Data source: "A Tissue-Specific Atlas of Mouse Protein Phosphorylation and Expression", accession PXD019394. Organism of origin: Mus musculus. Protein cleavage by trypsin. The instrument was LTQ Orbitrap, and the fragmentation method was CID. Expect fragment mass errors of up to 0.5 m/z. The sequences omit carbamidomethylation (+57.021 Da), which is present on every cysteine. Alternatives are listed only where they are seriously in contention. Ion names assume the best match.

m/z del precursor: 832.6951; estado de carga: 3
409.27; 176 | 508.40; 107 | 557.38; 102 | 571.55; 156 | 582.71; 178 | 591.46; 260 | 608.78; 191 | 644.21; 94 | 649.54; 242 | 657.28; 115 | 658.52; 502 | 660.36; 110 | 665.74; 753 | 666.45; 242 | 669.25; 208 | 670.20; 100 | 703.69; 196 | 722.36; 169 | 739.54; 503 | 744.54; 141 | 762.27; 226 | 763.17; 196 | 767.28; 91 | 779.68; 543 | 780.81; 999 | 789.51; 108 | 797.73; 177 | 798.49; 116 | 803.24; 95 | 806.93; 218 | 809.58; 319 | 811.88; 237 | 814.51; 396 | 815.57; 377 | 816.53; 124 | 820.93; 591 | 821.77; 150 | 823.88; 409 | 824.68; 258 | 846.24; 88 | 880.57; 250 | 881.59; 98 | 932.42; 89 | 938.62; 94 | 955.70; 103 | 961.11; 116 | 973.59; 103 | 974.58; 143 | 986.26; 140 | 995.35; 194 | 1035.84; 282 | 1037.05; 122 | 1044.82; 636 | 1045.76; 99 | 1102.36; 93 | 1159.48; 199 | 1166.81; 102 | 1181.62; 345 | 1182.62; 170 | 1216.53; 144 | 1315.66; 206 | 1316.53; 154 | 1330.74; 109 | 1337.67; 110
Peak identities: y3 +DM[+15.9949]K at 409.27, y4 +V at 508.40, y6 +TL at 722.36, y7 +G at 779.68, y8 +T at 880.57, y11 +N[+0.9840]GE at 1181.62, y11 2+ at 591.46, y13 +GV at 1337.67, b8 at 973.59, b9 +W at 1159.48, b10 +G at 1216.53, b11 +V at 1315.66, b11 2+ at 658.52, b13 2+ +N[+0.9840]G at 744.54, b17 2+ at 938.62, b18 2+ +L at 995.35, b19 2+ +V at 1044.82, b20 2+ +D at 1102.36, b11-H2O 2+ at 649.54, y8 13C at 881.59, y11 13C at 1182.62, b11 13C at 1316.53
Likeliest peptide: HTQESCETWGVN[+0.9840]GETGTLVDM[+15.9949]K
Assignment confidence: strong
Calculated monoisotopic mass: 2495.0581 Da; Backbone bonds with an ion: 12 of 21; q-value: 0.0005; Species: Mus musculus; Residues the ladder does not order: H1-T8, N12-G13, M21-K22